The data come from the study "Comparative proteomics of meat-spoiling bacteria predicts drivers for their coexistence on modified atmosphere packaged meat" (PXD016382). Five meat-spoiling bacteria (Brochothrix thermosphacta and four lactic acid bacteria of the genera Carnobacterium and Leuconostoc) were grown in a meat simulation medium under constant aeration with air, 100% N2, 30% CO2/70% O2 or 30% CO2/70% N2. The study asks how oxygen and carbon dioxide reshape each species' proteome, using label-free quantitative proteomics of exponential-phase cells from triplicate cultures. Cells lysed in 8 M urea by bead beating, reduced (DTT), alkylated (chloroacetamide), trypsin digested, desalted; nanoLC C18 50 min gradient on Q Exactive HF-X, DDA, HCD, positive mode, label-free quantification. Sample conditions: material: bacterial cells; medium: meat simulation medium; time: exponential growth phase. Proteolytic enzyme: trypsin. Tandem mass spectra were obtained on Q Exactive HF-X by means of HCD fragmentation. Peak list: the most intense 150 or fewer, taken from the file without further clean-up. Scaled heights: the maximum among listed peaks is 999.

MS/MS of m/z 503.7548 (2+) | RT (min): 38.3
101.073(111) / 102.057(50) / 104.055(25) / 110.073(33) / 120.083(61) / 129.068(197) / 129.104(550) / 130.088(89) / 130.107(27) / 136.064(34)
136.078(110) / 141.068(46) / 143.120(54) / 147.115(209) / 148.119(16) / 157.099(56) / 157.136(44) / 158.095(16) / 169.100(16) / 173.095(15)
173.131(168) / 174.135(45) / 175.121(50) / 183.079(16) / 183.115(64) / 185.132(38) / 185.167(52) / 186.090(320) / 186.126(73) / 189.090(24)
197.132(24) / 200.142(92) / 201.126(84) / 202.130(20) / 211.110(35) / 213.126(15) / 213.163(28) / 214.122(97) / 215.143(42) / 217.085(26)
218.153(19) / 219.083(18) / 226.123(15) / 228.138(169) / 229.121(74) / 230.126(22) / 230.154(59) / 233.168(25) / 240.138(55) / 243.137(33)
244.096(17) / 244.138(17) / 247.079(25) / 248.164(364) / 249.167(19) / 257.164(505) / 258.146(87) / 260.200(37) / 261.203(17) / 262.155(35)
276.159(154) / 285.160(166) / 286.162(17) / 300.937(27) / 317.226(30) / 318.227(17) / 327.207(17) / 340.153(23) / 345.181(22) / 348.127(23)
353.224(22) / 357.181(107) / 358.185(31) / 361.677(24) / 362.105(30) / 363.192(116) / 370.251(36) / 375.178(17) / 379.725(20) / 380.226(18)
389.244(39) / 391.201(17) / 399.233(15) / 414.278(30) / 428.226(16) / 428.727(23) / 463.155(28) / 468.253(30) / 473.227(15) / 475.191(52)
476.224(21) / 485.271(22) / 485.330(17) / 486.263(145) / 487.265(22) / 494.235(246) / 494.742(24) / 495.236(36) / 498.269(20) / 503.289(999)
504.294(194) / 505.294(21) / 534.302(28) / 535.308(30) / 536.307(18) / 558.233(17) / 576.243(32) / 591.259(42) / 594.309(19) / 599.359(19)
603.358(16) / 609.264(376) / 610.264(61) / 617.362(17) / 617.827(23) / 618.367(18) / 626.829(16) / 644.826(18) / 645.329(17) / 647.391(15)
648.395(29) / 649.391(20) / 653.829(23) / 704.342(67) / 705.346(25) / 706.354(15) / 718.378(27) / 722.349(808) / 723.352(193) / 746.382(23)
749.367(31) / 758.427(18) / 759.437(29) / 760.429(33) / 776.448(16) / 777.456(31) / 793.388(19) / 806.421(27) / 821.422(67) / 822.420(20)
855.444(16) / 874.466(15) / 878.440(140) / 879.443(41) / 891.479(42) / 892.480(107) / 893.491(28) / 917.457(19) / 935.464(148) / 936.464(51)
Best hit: AGGVLDMDTK
Est. probability: 0.99
Modifications: none
Elemental formula: C41H71N11O16S
Matched intensity: 56%
Neutral mass: 1005.495 Da
Residues the ladder does not order: none
Fragment assignments: 101.073 = a2 | 104.055 = imm M | 129.068 = b2 | 129.104 = y1-H2O | 130.088 = y1-NH3 | 130.107 = y1-H2O+i | 147.115 = y1 | 148.119 = y1+i | 157.099 = int. GV | 158.095 = a3 | 185.167 = int. VL-CO | 186.090 = b3 | 189.090 = int. DT-CO | 201.126 = int. LD-CO | 202.130 = int. LD-CO+i | 213.163 = int. VL | 214.122 = int. GGV | 217.085 = int. DT | 219.083 = int. DM-CO | 229.121 = int. LD | 230.126 = int. LD+i | 230.154 = y2-H2O | 247.079 = int. DM | 248.164 = y2 | 249.167 = y2+i | 257.164 = a4 | 285.160 = b4 | 286.162 = b4+i | 327.207 = int. GGVL | 345.181 = y3-H2O | 348.127 = int. MDT | 361.677 = y6(2+) | 362.105 = int. DMD | 363.192 = y3 | 463.155 = int. DMDT | 475.191 = int. LDMD | 476.224 = y4-H2O | 494.235 = y4 | 495.236 = y4+i | 591.259 = y5-H2O | 609.264 = y5 | 610.264 = y5+i | 704.342 = y6-H2O | 705.346 = y6-H2O+i | 706.354 = y6-H2O+2i | 722.349 = y6 | 723.352 = y6+i | 821.422 = y7 | 822.420 = y7+i | 878.440 = y8 | 879.443 = y8+i | 917.457 = y9-H2O | 935.464 = y9 | 936.464 = y9+i